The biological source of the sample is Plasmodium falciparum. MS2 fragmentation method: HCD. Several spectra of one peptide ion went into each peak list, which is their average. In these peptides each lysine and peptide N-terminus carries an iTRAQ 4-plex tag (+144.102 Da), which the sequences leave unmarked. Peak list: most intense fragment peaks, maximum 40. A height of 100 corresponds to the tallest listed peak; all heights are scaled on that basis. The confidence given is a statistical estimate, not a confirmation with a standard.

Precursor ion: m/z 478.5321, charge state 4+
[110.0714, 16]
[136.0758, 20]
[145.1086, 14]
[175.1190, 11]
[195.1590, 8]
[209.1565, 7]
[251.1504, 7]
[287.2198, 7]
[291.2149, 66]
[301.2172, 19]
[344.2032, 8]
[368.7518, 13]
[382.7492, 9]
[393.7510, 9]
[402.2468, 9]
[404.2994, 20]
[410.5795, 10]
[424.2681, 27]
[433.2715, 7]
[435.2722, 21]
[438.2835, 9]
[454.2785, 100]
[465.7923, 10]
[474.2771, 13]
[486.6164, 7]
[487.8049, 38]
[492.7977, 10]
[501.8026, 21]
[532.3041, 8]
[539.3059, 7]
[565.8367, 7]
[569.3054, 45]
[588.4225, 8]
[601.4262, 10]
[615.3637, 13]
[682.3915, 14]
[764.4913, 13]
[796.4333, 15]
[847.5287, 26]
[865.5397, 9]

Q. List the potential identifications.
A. KLAYTHLNIDYK [firm]

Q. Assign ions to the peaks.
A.
291.21,y1
454.28,y2
569.31,y3
682.39,y4
796.43,y5
209.16,b1^2
601.43,b3
301.22,b3^2
764.49,b4
382.75,b4^2
865.54,b5
433.27,b5^2
501.80,b6^2
615.36,b8^2
410.58,b8^3
486.62,b10^3
847.53,b5-H2O
424.27,b5-H2O^2
492.80,b6-H2O^2
474.28,precursor-NH3^4
251.15,int HL
110.07,Imm-H
136.08,Imm-Y
145.11,cleaved tag

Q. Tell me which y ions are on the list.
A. y1, y2, y3, y4 and y5.

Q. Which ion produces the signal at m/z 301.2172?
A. The annotation at m/z 301.2172 is b3^2, which stands for the first 3 residues (KLA), charge 2+.

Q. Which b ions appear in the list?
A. b1, b3, b4, b5, b6, b8 and b10.